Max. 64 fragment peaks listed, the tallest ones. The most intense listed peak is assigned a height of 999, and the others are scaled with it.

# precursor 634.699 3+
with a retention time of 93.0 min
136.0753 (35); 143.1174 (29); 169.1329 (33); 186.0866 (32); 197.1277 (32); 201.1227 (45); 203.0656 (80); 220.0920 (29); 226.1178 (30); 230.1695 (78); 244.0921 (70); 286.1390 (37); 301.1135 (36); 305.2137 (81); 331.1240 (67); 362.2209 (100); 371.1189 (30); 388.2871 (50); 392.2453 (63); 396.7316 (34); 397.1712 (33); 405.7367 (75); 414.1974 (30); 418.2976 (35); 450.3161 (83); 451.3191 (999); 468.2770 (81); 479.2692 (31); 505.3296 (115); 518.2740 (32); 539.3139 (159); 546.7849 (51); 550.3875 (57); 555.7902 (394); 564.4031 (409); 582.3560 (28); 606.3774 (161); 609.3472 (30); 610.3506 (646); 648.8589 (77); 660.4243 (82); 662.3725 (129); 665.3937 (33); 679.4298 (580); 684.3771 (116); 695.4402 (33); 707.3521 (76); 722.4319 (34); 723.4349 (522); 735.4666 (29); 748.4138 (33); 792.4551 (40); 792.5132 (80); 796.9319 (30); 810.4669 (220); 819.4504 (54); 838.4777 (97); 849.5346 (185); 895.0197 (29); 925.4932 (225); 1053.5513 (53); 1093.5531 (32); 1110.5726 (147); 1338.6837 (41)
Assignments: 136.0753 (immonium Y), 186.0866 (int(QG)), 201.1227 (int(LS)), 203.0656 (int(SD)), 244.0921 (int(DQ)), 286.1390 (int(GLD)), 301.1135 (int(DQG)), 305.2137 (tag ion), 331.1240 (int(SDQ)), 414.1974 (int(DQGL)), 451.3191 (y1), 468.2770 (b1), 539.3139 (b2), 564.4031 (y2), 582.3560 (a3), 610.3506 (b3), 679.4298 (y3), 695.4402 (a4), 723.4349 (b4), 792.4551 (b5-H2O), 792.5132 (y4), 810.4669 (b5), 849.5346 (y5), 925.4932 (b6), 1053.5513 (b7), 1093.5531 (b8-NH3), 1110.5726 (b8), 1338.6837 (b10)
Best match: (+304.21)-YAALSDQGLDIK(+304.21)
Reliability: 0.99
Competing matches: none close
Share of listed intensity explained: 67% | Bonds covered: 11 of 11 | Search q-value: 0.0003 | Protein: Palladin (PALLD, Q8WX93) | Protein's organism: Homo sapiens | Precursor neutral mass: 1901.075 Da | Residues whose order the peaks leave open: none

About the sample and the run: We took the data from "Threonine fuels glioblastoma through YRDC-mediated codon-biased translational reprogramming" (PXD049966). The sample comes from Homo sapiens. Recorded for this sample: strain: GSC456; material: glioblastoma stem cells; health: glioblastoma; fraction: 04. The digestion used trypsin. MS instrument: Orbitrap Fusion Lumos | fragmentation: HCD.